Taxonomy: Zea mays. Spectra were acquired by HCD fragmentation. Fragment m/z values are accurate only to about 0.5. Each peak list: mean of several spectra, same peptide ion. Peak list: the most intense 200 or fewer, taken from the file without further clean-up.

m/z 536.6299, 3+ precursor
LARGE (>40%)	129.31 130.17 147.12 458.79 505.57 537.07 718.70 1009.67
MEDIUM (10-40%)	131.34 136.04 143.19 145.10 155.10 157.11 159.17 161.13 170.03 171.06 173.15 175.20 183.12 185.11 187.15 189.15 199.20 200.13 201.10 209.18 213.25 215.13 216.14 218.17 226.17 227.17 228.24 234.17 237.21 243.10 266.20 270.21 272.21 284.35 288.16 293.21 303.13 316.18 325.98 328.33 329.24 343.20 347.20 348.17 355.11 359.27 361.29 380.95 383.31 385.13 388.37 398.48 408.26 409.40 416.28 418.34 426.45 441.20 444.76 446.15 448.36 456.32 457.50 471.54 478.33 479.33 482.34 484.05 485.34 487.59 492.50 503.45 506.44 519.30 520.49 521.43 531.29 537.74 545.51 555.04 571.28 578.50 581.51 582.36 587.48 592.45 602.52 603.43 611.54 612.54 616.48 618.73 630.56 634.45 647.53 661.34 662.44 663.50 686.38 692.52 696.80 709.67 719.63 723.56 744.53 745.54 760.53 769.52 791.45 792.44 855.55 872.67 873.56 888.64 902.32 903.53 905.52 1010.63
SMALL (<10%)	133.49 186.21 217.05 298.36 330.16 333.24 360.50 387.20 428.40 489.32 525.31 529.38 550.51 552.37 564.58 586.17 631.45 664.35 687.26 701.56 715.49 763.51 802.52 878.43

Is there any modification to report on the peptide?
None.

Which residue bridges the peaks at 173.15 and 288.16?
The observed gap, 115.01, agrees with the residue mass of aspartate (D), 115.03.

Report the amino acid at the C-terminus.
K = lysine.

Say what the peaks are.
147.12 y1, 218.17 y2, 347.20 y3, 418.34 y4, 531.29 y5, 744.53 y7, 1009.67 y9, 505.57 y9++, 555.04 y10++, 611.54 y11++, 718.70 y13++, 173.15 b2, 288.16 b3, 387.20 b4, 155.10 b2-H2O, 482.34 b5-H2O, 145.10 a2, 1010.63 y9 isotope

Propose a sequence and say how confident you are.
ATDVLVHQNVLAEAK - secure, 99%

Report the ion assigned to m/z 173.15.
The peak at m/z 173.15 comes from b2, that is, the first 2 residues (AT), charge 1+.